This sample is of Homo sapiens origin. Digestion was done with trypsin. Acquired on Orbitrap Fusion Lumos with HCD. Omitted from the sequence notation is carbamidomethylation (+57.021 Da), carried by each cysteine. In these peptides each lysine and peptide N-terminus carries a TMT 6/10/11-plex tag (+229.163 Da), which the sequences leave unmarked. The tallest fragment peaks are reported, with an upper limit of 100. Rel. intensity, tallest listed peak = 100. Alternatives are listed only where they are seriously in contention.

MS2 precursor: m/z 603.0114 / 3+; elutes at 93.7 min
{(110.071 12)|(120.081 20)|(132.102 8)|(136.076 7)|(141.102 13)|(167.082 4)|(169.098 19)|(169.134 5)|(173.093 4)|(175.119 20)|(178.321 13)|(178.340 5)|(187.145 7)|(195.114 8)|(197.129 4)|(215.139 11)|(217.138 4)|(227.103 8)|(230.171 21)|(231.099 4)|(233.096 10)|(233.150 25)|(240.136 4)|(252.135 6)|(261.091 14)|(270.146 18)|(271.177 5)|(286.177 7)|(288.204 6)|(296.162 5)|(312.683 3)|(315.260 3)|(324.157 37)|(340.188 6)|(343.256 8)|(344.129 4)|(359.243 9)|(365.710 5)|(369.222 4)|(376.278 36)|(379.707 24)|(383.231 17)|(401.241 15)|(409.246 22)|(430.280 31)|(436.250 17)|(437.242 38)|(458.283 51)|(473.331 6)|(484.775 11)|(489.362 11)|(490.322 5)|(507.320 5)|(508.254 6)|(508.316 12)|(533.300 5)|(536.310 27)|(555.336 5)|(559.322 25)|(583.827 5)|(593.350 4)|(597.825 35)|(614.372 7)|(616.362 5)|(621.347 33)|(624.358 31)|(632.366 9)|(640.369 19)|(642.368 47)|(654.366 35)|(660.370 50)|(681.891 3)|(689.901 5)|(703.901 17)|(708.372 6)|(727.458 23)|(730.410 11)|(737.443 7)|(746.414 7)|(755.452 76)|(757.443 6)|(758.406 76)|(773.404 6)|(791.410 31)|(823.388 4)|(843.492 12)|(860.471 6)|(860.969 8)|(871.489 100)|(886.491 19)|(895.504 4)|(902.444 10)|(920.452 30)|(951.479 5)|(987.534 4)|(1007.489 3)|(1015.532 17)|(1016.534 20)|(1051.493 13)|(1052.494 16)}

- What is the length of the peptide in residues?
  14 residues long.

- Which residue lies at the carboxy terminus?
  Leucine or isoleucine, L/I.

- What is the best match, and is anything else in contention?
  DYLHLPPEIVPATL, 98%

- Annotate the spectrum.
  132.10: y1
233.15: y2
401.24: y4
621.35: b3
758.41: b4
379.71: b4 2+
871.49: b5
436.25: b5 2+
484.78: b6 2+
533.30: b7 2+
597.83: b8 2+
654.37: b9 2+
703.90: b10 2+
215.14: y2-H2O
286.18: y3-H2O
383.23: y4-H2O
593.35: a3
730.41: a4
843.49: a5
252.14: PAT-H2O internal
270.15: PAT internal
324.16: PPE internal
340.19: PEI internal
437.24: LPPE internal
536.31: PPEIV internal
110.07: imm(H)
136.08: imm(Y)
230.17: intact tag

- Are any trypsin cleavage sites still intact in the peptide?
  There are none.